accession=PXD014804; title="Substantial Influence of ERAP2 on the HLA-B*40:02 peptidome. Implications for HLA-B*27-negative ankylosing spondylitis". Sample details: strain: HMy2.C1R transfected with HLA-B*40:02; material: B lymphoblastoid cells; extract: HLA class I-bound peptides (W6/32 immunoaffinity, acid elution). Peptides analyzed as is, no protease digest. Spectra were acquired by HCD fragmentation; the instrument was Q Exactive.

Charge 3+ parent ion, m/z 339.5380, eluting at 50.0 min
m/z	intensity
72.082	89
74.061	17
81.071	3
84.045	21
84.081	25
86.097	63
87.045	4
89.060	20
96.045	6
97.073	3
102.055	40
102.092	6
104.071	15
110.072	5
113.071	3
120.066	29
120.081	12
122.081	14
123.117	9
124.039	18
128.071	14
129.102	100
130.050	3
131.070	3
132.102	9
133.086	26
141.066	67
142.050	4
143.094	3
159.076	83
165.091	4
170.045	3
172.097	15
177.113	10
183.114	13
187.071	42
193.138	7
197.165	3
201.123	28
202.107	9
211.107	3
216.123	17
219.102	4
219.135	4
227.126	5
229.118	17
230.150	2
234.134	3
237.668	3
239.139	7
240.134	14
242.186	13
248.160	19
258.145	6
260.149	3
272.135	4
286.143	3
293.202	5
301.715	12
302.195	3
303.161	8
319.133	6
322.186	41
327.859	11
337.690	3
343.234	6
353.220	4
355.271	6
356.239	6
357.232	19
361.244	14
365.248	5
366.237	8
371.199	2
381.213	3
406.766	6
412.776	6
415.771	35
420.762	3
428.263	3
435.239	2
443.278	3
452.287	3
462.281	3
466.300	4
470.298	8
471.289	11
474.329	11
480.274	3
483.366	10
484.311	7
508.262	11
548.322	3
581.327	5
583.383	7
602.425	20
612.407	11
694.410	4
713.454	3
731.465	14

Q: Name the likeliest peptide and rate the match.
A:
- GEVEKLLKT (99%)

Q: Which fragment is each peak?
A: 72.082 (imm. V) | 74.061 (imm. T) | 84.045 (imm. E-H2O) | 84.081 (imm. K-NH3) | 86.097 (imm. L/I) | 102.055 (y1-H2O) | 120.066 (y1) | 159.076 (a2) | 187.071 (b2) | 201.123 (int EV-CO) | 211.107 (int EV-H2O) | 229.118 (int EV) | 230.150 (y2-H2O) | 237.668 (y4^2) | 242.186 (int KL) | 248.160 (y2) | 258.145 (a3) | 286.143 (b3) | 293.202 (y5-NH3^2) | 301.715 (y5^2) | 343.234 (y3-H2O) | 355.271 (int KLL) | 357.232 (y6-H2O^2) | 361.244 (y3) | 366.237 (y6^2) | 406.766 (y7-H2O^2) | 415.771 (y7^2) | 470.298 (int VEKL) | 471.289 (y8-H2O^2) | 474.329 (y4) | 483.366 (int KLLK) | 484.311 (int EKLL) | 602.425 (y5) | 713.454 (y6-H2O) | 731.465 (y6)

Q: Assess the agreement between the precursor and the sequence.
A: Using the theoretical m/z of 339.5377, one obtains an error of +0.8 ppm.

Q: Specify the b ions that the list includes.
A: b2 and b3.